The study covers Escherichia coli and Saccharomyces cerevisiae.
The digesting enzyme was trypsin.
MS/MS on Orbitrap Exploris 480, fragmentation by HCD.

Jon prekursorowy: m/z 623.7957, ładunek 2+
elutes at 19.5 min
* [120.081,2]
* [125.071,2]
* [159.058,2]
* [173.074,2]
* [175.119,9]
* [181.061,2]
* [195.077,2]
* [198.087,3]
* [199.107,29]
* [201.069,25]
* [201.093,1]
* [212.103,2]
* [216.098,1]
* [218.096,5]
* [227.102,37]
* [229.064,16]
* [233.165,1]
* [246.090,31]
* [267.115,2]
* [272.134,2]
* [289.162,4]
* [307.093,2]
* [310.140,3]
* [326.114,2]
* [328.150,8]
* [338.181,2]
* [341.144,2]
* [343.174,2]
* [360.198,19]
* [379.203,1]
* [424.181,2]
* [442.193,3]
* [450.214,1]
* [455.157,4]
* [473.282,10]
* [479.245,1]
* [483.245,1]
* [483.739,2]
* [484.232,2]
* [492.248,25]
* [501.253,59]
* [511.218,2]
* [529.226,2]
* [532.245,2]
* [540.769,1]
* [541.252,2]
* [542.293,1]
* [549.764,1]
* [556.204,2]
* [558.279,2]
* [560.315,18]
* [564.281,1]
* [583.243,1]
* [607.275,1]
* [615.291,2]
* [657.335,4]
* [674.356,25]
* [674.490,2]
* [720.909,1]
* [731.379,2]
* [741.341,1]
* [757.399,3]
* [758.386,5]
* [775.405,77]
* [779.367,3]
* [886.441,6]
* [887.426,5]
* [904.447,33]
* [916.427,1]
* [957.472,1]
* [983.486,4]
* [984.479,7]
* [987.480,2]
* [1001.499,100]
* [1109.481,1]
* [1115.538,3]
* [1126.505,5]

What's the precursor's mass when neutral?
1245.577 Da, obtained as 2 × (m/z − 1.00728).

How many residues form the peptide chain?
The peptide is 11 residues long.

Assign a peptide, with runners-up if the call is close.
MNPETNSIANR
Certainty: confident
Not ruled out: -

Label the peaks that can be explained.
{"1001.50": "y9+", "775.41": "y7+", "501.25": "y9++", "227.10": "internal PE", "904.45": "y8+", "246.09": "b2+", "199.11": "internal PE-CO", "492.25": "y9-H2O++", "674.36": "y6+", "360.20": "y3+", "560.32": "y5+", "229.06": "b2-NH3+", "473.28": "y4+", "175.12": "y1+", "328.15": "internal PET", "984.48": "y9-NH3+", "886.44": "y8-H2O+", "218.10": "a2+", "887.43": "y8-NH3+", "289.16": "y2+", "983.49": "y9-H2O+", "455.16": "b4-NH3+", "657.34": "y6-NH3+", "442.19": "internal NPET", "1115.54": "y10+", "310.14": "internal PET-H2O", "198.09": "internal TN-H2O", "757.40": "y7-H2O+", "272.13": "y2-NH3+", "212.10": "internal NP", "326.11": "b3-NH3+", "529.23": "internal PETNS", "558.28": "y10++", "343.17": "y3-NH3+", "341.14": "internal NPE", "556.20": "b5-NH3+", "216.10": "internal TN", "379.20": "y7-H2O++", "549.76": "y10-NH3++"}